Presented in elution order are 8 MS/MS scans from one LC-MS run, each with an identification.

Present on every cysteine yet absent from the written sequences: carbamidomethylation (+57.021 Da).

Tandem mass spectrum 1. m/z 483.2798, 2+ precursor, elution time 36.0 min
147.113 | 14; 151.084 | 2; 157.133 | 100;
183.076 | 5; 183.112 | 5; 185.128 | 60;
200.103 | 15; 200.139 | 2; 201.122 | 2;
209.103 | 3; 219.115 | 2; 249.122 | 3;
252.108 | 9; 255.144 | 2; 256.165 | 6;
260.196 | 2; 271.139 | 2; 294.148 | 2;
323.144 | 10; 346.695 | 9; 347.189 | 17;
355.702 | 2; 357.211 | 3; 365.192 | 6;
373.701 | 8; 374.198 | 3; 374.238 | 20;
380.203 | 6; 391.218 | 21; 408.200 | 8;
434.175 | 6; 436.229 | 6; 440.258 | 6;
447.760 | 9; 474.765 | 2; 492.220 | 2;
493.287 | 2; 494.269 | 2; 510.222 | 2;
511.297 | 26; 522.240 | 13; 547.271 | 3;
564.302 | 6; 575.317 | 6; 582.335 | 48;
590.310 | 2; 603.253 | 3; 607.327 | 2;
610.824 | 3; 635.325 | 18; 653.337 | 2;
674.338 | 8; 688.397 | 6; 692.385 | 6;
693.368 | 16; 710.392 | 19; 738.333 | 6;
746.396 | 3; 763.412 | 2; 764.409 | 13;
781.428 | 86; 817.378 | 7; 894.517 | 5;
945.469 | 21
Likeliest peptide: ALAQAHNLK, confident, 99%
Modified residues: none; Chemical formula: C42H72N14O12; Theoretical neutral mass: 964.5454 Da; Share of listed intensity explained: 74%; Bonds covered: 8 of 8; Protein match: Methionyl-tRNA formyltransferase (fmt, Q6MJL7); Residues whose order the peaks leave open: none
Ions assigned: y(1) +K at 147.113 | y(2) +L at 260.196 | y(3) +N at 374.238 | y(4) +H at 511.297 | y(5) +A at 582.335 | y(6) +Q at 710.392 | y(6)²⁺ at 355.702 | y(7) +A at 781.428 | y(7)²⁺ at 391.218 | y(8) +L at 894.517 | y(8)²⁺ at 447.760 | b(2) +AL at 185.128 | b(3) +A at 256.165 | y(3)-NH3 at 357.211 | y(4)-H2O at 493.287 | y(4)-NH3 at 494.269 | y(6)-NH3 at 693.368 | y(6)-NH3²⁺ at 347.189 | y(7)-NH3 at 764.409 | a(2) at 157.133 | parent-NH3²⁺ at 474.765 | int AQ at 200.103 | int AH at 209.103 | int HN at 252.108 | int AQA at 271.139 | int AHN at 323.144 | int HNL at 365.192 | int AQAH at 408.200 | int AHNL at 436.229

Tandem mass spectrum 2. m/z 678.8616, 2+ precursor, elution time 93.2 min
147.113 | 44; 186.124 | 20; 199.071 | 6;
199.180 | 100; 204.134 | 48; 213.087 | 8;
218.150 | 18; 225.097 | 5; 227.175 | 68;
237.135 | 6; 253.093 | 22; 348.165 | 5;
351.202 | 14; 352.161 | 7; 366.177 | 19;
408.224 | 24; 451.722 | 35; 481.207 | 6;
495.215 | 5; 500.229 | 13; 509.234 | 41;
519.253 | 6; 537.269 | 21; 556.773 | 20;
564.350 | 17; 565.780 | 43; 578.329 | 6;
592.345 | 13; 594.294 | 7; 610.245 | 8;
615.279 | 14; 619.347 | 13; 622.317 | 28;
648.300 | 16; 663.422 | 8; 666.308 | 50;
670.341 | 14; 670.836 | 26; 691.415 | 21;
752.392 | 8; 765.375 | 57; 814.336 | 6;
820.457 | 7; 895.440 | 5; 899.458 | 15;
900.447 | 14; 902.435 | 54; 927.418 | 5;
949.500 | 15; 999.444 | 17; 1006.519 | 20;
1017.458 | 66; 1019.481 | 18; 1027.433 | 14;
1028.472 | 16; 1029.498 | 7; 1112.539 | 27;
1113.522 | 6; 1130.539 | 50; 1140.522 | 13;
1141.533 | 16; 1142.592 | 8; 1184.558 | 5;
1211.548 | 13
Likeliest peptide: LLIDHVEEGFGK, confident, 99%
Modified residues: none; Chemical formula: C62H97N15O19; Theoretical neutral mass: 1355.7085 Da; Share of listed intensity explained: 79%; Bonds covered: 11 of 11; Protein match: Uncharacterized protein (Bd2852, Q6MJC8); Residues whose order the peaks leave open: none
Ions assigned: y(1) +K at 147.113 | y(2) +G at 204.134 | y(3) +F at 351.202 | y(4) +G at 408.224 | y(5) +E at 537.269 | y(6) +E at 666.308 | y(7) +V at 765.375 | y(8) +H at 902.435 | y(8)²⁺ at 451.722 | y(9) +D at 1017.458 | y(9)²⁺ at 509.234 | y(10) +I at 1130.539 | y(10)²⁺ at 565.780 | y(11)²⁺ +L at 622.317 | b(2) +LL at 227.175 | b(5) +IDH at 592.345 | b(6) +V at 691.415 | b(7) +E at 820.457 | b(8) +E at 949.500 | b(9) +G at 1006.519 | y(2)-H2O at 186.124 | y(5)-H2O at 519.253 | y(6)-H2O at 648.300 | y(9)-H2O at 999.444 | y(9)-H2O²⁺ at 500.229 | y(10)-H2O at 1112.539 | y(10)-NH3 at 1113.522 | y(10)-H2O²⁺ at 556.773 | a(2) at 199.180 | a(5) at 564.350 | a(6) at 663.422 | parent-NH3²⁺ at 670.341 | int DH-CO at 225.097 | int HV at 237.135 | int DH at 253.093 | int DHV at 352.161 | int IDH at 366.177 | int DHVE at 481.207 | int HVEE at 495.215

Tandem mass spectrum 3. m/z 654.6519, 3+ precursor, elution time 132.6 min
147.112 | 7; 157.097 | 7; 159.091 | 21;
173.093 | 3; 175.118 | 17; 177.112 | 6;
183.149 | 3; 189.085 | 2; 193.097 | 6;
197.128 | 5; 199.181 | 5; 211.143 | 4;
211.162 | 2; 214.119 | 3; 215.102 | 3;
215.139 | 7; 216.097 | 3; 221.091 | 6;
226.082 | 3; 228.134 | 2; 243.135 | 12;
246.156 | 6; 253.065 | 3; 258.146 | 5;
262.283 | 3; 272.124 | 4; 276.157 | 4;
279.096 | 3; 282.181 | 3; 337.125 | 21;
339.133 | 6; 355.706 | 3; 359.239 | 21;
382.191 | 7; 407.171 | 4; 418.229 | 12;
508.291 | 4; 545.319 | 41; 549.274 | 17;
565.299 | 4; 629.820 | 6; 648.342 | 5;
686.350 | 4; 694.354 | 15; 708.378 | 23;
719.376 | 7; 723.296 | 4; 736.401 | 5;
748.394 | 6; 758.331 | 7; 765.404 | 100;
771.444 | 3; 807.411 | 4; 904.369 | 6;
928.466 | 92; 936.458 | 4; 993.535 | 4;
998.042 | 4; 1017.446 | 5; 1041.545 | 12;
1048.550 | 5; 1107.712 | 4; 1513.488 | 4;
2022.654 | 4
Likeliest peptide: GVENSGVDYLYGYWLAR, confident, 99%
Modified residues: none; Chemical formula: C91H128N22O27; Theoretical neutral mass: 1960.9319 Da; Share of listed intensity explained: 61%; Bonds covered: 10 of 16; Protein match: Lipoprotein (B9G79_17815, A0A1Z3NCU9); Residues whose order the peaks leave open: G1-V2, E3-D8
Ions assigned: y(1) +R at 175.118 | y(2) +A at 246.156 | y(3) +L at 359.239 | y(4) +W at 545.319 | y(5) +Y at 708.378 | y(6) +G at 765.404 | y(7) +Y at 928.466 | y(8) +L at 1041.545 | b(2) +GV at 157.097 | b(8) at 758.331 | b(9)-NH3 at 904.369 | b(10)-NH3 at 1017.446 | a(3) at 258.146 | int YG-CO at 193.097 | int VD at 215.102 | int YG at 221.091 | int GVD at 272.124 | int DY at 279.096 | int GYW at 407.171 | immonium W at 159.091

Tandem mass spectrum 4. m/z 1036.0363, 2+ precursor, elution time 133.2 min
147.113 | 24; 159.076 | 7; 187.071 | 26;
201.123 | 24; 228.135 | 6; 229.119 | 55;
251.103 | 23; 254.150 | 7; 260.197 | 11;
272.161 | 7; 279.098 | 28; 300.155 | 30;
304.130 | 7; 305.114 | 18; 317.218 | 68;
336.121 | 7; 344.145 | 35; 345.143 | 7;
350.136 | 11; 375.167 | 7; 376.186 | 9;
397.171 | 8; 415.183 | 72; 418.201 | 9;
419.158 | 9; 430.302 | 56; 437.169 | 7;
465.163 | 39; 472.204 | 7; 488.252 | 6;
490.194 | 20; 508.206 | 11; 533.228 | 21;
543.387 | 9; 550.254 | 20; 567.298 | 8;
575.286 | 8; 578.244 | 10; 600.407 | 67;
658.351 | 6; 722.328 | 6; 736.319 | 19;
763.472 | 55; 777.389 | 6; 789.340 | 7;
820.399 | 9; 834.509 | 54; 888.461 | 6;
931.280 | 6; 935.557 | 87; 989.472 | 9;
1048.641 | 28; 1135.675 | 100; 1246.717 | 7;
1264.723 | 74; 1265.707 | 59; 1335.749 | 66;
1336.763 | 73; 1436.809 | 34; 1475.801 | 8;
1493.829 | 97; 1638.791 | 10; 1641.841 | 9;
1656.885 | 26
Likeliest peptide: ADIDYGTAESLTAYGIIGLK, confident, 99%
Modified residues: none; Chemical formula: C93H147N21O32; Theoretical neutral mass: 2070.0521 Da; Share of listed intensity explained: 80%; Bonds covered: 18 of 19; Protein match: Small ribosomal subunit protein uS3 (rpsC, Q6MJ20); Residues whose order the peaks leave open: A1-D2
Ions assigned: y(1) +K at 147.113 | y(2) +L at 260.197 | y(3) +G at 317.218 | y(4) +I at 430.302 | y(5) +I at 543.387 | y(6) +G at 600.407 | y(7) +Y at 763.472 | y(8) +A at 834.509 | y(9) +T at 935.557 | y(10) +L at 1048.641 | y(11) +S at 1135.675 | y(12) +E at 1264.723 | y(13) +A at 1335.749 | y(14) +T at 1436.809 | y(15) +G at 1493.829 | y(16) +Y at 1656.885 | b(2) +AD at 187.071 | b(3) +I at 300.155 | b(4) +D at 415.183 | b(5) +Y at 578.244 | b(7) +GT at 736.319 | y(12)-H2O at 1246.717 | y(15)-H2O at 1475.801 | b(4)-H2O at 397.171 | b(8)-H2O at 789.340 | a(2) at 159.076 | a(3) at 272.161 | a(5) at 550.254 | int SL at 201.123 | int DI at 229.119 | int DY-CO at 251.103 | int DY at 279.098 | int DYG at 336.121 | int DID at 344.145 | int DYGT at 437.169 | y(13) 13C at 1336.763

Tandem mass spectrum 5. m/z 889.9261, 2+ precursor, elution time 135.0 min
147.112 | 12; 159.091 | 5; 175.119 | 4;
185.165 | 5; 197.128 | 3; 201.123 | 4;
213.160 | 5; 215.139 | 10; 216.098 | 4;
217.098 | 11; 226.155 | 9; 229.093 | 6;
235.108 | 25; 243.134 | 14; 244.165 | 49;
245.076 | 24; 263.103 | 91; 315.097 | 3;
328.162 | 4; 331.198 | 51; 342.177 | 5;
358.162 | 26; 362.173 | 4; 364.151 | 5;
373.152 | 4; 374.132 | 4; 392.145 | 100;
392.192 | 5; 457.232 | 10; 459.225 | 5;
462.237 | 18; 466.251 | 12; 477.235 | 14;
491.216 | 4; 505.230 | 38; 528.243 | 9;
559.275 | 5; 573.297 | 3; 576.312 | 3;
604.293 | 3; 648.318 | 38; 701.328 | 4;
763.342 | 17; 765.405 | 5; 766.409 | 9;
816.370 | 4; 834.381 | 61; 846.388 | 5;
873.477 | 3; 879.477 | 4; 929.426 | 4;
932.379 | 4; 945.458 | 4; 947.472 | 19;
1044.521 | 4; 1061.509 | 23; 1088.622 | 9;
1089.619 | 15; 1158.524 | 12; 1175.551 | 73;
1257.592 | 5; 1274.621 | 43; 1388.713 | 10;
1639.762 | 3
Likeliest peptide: FDELVNNIADWMSPK, confident, 99%
Modified residues: none; Chemical formula: C80H119N19O25S; Theoretical neutral mass: 1777.8345 Da; Share of listed intensity explained: 84%; Bonds covered: 13 of 14; Protein match: General secretion pathway protein GspK (B9G79_10930, A0A1Z3NDF9); Residues whose order the peaks leave open: F1-D2
Ions assigned: y(1) +K at 147.112 | y(2) +P at 244.165 | y(3) +S at 331.198 | y(4) +M at 462.237 | y(5) +W at 648.318 | y(6) +D at 763.342 | y(7) +A at 834.381 | y(8) +I at 947.472 | y(9) +N at 1061.509 | y(10) +N at 1175.551 | y(11) +V at 1274.621 | b(2) +FD at 263.103 | b(3) +E at 392.145 | b(4) +L at 505.230 | b(5) +V at 604.293 | b(8) +NNI at 945.458 | y(2)-H2O at 226.155 | y(7)-H2O at 816.370 | y(10)-NH3 at 1158.524 | y(11)-NH3 at 1257.592 | b(3)-H2O at 374.132 | a(2) at 235.108 | a(3) at 364.151 | a(4) at 477.235 | int LV-CO at 185.165 | int LV at 213.160 | int EL-CO at 215.139 | int NN at 229.093 | int EL at 243.134 | int DE at 245.076 | int VNN at 328.162 | int NNI at 342.177 | int DEL at 358.162 | int ADW at 373.152 | int DELV at 457.232 | immonium W at 159.091

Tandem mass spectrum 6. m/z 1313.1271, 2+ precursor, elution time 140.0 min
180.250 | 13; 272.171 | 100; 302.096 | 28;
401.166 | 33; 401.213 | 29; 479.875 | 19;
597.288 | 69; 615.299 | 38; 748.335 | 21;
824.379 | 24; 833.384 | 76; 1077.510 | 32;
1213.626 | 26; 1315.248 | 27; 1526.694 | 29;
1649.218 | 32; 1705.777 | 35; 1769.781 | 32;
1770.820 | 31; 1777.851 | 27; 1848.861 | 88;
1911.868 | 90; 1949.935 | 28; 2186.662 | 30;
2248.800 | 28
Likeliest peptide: VTIDDAVAADETFSILMGEM[+15.9949]VEPR, fairly confident, 85%
Modified residues: oxidation on M20; Chemical formula: C112H181N27O41S2; Theoretical neutral mass: 2624.2350 Da; Share of listed intensity explained: 56%; Bonds covered: 7 of 23; Protein match: DNA gyrase subunit B (gyrB, A0A150WQR5); Residues whose order the peaks leave open: V1-A6, D10-I15, L16-M17, G18-V21, P23-R24
Ions assigned: y(2) +PR at 272.171 | y(3) +E at 401.213 | y(7) at 833.384 | y(9) +LM at 1077.510 | y(15) at 1769.781 | y(17) +AA at 1911.868 | b(6) at 615.299 | y(11)-CH4SO at 1213.626 | b(6)-H2O at 597.288 | int DDA at 302.096 | int DDAV at 401.166

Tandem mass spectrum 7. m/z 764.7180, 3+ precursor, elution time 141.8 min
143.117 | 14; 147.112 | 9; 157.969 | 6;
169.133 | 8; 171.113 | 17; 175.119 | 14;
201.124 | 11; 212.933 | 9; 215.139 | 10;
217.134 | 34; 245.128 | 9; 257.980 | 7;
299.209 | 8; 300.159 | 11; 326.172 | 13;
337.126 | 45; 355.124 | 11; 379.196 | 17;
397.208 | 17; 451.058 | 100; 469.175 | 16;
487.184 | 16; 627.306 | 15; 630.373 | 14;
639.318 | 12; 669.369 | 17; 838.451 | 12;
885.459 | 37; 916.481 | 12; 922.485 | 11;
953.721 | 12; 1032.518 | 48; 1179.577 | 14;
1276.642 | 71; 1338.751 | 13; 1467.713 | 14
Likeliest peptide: AVEMGVTSIQPFFSEFSFLR, fairly confident, 90%
Modified residues: none; Chemical formula: C107H158N24O30S; Theoretical neutral mass: 2291.1296 Da; Share of listed intensity explained: 36%; Bonds covered: 8 of 19; Protein match: Ribosomal RNA small subunit methyltransferase E (Bd3271, Q6MI96); Residues whose order the peaks leave open: A1-V2, M4-Q10, S14-E15, F16-L19
Ions assigned: y(1) +R at 175.119 | y(5) at 669.369 | y(7) +SE at 885.459 | y(8) +F at 1032.518 | y(9) +F at 1179.577 | y(10) +P at 1276.642 | b(2) +AV at 171.113 | b(3) +E at 300.159 | y(16)-H2O²⁺ at 922.485 | a(2) at 143.117

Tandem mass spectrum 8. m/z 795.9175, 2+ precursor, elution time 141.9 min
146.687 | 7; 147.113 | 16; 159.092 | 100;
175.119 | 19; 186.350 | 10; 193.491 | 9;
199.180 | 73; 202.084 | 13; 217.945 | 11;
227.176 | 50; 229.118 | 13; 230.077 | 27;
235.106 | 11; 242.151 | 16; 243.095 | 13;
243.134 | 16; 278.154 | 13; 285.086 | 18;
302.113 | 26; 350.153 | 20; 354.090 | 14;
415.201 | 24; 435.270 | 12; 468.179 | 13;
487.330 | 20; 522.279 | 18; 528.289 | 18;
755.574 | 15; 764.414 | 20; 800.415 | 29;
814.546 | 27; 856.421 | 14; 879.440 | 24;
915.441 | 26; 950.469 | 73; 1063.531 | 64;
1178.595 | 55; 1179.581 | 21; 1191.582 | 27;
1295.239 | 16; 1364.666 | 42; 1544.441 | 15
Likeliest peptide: ILWDLADIEMIMK, confident, 99%
Modified residues: none; Chemical formula: C73H119N15O20S2; Theoretical neutral mass: 1589.8197 Da; Share of listed intensity explained: 54%; Bonds covered: 9 of 12; Protein match: Predicted metal-dependent hydrolase (Bd3303, Q6MI67); Residues whose order the peaks leave open: I8-E9, M10-I11
Ions assigned: y(1) +K at 147.113 | y(2) +M at 278.154 | y(4) +MI at 522.279 | y(6) +IE at 764.414 | y(7) +D at 879.440 | y(8) +A at 950.469 | y(10) +DL at 1178.595 | y(11) +W at 1364.666 | b(2) +IL at 227.176 | b(4) +WD at 528.289 | a(2) at 199.180 | int DL at 229.118 | int IE at 243.134 | int WD at 302.113 | int LWD at 415.201 | immonium W at 159.092

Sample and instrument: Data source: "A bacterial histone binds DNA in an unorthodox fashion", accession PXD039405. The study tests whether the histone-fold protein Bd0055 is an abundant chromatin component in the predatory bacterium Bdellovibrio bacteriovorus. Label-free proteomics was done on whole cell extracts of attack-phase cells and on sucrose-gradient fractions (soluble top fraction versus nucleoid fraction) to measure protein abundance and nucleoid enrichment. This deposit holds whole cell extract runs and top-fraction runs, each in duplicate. Experimental condition: organism: Bdellovibrio bacteriovorus; material: cells; extract: whole cell extract; method: Q Exactive, HCD, 120 min gradient. Protein cleavage by trypsin. Fragmented by HCD.